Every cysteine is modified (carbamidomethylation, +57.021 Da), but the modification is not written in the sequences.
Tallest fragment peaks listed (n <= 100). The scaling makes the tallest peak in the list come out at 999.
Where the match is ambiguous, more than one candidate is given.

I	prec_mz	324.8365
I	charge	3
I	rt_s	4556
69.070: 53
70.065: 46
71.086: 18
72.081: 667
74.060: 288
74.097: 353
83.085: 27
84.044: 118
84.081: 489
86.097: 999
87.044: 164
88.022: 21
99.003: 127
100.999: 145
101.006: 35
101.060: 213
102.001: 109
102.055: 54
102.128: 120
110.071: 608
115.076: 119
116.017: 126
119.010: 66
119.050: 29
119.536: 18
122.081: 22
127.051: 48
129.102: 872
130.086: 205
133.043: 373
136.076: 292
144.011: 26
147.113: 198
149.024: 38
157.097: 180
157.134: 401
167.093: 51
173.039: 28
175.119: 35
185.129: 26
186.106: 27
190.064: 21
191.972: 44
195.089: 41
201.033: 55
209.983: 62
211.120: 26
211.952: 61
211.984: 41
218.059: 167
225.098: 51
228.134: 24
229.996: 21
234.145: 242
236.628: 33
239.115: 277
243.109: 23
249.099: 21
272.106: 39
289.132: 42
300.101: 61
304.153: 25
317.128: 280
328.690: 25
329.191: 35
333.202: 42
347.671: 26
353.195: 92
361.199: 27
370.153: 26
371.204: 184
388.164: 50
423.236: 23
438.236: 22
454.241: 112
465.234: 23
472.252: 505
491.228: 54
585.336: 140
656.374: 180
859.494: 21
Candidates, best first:
1) CGVAITHSK (99%)
PTMs: only the fixed ones
Chemical formula: C40H69N13O13S
Precursor error: +1.9 ppm
Cleavages seen: 7 of 8
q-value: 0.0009
Protein: Bifunctional DNA-directed RNA polymerase subunit beta-beta' (rpoBC, O25806)
Organism: Helicobacter pylori
Measured neutral mass: 971.488 Da
Order not shown by the fragments: C1-G2
Peak labels:
72.081	V immonium
74.060	y1 2+
84.081	K-NH3 immonium
86.097	L/I immonium
110.071	H immonium
129.102	y1-H2O
130.086	y1-NH3
133.043	a1
147.113	y1
157.097	internal GV
157.134	internal AI-CO
185.129	internal AI
186.106	y3 2+
190.064	a2
211.120	internal TH-CO
218.059	b2
225.098	internal HS
228.134	internal GVA
234.145	y2
236.628	y4 2+
239.115	internal TH
289.132	a3
317.128	b3
328.690	y6 2+
353.195	y3-H2O
370.153	b4-H2O
371.204	y3
388.164	b4
423.236	internal AITH
454.241	y4-H2O
472.252	y4
585.336	y5
656.374	y6

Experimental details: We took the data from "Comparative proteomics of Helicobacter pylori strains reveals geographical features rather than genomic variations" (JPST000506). Sample conditions: organism: Helicobacter pylori. The protein sample was treated with trypsin for digestion.